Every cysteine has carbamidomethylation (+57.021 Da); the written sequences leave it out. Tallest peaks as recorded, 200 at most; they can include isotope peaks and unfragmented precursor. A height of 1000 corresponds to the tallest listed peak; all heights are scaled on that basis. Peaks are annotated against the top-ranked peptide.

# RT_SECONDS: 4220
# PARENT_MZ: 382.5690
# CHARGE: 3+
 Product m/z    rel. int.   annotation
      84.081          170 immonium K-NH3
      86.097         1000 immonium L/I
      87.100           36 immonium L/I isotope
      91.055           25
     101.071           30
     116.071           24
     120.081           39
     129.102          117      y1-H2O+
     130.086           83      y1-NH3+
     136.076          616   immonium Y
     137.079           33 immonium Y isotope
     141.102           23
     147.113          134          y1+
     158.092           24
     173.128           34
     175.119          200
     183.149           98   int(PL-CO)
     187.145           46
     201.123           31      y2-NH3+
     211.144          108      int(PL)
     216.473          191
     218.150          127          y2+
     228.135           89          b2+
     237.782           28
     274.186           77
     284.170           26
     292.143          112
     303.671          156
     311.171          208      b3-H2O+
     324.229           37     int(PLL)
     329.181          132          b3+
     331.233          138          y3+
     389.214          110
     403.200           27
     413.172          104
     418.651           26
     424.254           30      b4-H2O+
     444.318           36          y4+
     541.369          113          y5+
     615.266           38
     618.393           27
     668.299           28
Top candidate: LNTIYPLLAK
Reliability: 99%
Modified residues: none; Theoretical neutral mass: 1144.6856 Da; Bonds covered: 7 of 9; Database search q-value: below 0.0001; From protein: Asparagine--oxo-acid transaminase (aspB, Q8DTM1)

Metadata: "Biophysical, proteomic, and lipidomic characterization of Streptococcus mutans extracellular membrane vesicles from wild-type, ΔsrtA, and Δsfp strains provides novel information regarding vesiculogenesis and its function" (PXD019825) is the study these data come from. Species of origin: Streptococcus mutans serotype C. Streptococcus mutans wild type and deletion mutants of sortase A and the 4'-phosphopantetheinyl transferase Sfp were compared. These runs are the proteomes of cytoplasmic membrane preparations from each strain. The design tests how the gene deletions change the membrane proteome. Sample details: material: cytoplasmic membrane; medium: Terleckyj defined medium; genotype: wild type. Proteins were subjected to digestion with trypsin. Mass spectrometer: Q Exactive HF.